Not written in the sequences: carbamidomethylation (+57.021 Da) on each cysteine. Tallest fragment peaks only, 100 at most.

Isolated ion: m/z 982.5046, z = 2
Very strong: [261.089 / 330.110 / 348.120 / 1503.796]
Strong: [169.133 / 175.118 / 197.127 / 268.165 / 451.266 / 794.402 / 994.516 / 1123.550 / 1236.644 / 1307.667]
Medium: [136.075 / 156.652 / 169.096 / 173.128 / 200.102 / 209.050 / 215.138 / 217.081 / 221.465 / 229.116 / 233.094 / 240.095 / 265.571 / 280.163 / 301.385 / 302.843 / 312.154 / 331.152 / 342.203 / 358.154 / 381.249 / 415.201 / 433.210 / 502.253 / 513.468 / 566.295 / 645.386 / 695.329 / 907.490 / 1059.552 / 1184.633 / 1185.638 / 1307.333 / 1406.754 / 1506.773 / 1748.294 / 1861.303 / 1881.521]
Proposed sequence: MESLPVALESLVEDIYR (99%)
Modified residues: none; Molecular formula: C87H142N20O29S; Intensity explained: 75%; Cleavages seen: 14 of 16; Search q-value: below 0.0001; Protein: histidine kinase (cztS, A0A0K2G7R8); Precursor neutral mass: 1962.995 Da; Residues whose order the peaks leave open: M1-E2, I15-Y16
Matched peaks: {"136.075": "immonium Y", "169.133": "internal PV-CO", "175.118": "y1+", "197.127": "internal PV", "217.081": "internal ES", "229.116": "internal VE", "233.094": "a2+", "261.089": "b2+", "268.165": "internal PVA", "330.110": "b3-H2O+", "342.203": "internal LVE", "348.120": "b3+", "381.249": "internal LPVA", "451.266": "y3+", "566.295": "y4+", "695.329": "y5+", "794.402": "y6+", "907.490": "y7+", "994.516": "y8+", "1123.550": "y9+", "1236.644": "y10+", "1307.667": "y11+", "1406.754": "y12+", "1503.796": "y13+"}

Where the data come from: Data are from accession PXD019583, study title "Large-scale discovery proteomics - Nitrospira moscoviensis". Derived from Nitrospira moscoviensis. Experimental condition: run type: fraction series; strain: M-1; genome: NZ_CP011801.1; material: cells; medium: NOB mineral salts medium with nitrite; setting: membrane bioreactor, steady state; extract: soluble protein fraction, high pH reversed-phase fractionated; fraction: high pH fraction 6. Protease: trypsin. These spectra were measured on Q Exactive.